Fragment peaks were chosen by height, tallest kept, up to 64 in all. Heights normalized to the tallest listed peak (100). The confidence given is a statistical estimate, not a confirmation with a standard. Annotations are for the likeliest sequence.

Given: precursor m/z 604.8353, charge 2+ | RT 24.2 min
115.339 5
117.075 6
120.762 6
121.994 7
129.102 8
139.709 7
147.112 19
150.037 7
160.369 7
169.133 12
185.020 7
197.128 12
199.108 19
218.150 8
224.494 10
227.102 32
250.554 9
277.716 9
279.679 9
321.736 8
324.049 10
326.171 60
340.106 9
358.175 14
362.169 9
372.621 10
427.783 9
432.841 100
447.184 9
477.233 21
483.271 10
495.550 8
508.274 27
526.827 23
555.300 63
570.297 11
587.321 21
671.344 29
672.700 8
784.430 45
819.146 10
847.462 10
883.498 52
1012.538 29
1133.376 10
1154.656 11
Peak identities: 147.112 -> y_1 +K, 218.150 -> y_2 +A, 483.271 -> y_5 +GHA, 570.297 -> y_6 +S, 671.344 -> y_7 +T, 784.430 -> y_8 +L, 883.498 -> y_9 +V, 1012.538 -> y_10 +E, 555.300 -> y_11++ +P, 197.128 -> b_2 +VP, 326.171 -> b_3 +E, 129.102 -> y_1-H2O, 169.133 -> a_2, 199.108 -> int. PE-CO, 227.102 -> int. PE
Best hit: VPEVLTSGHAAK
Posterior probability: 99%
Modified residues: none | Elemental formula: C53H89N15O17 | Theoretical neutral mass: 1207.6561 Da | Error: -0.0 ppm | Backbone bonds with an ion: 9 of 11 | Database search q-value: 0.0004 | Protein: tRNA (guanine-N(1)-)-methyltransferase (trmD, A5FHV7) | Residues: 191-202 | Measured neutral mass: 1207.656 Da

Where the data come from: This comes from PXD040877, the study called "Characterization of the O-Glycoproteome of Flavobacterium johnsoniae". Species: Flavobacterium johnsoniae UW101. Recorded for this sample: strain: UW101; extract: SDS-PAGE gel bands, trypsin digest. Proteolysis: trypsin. Spectra from Orbitrap Fusion Lumos.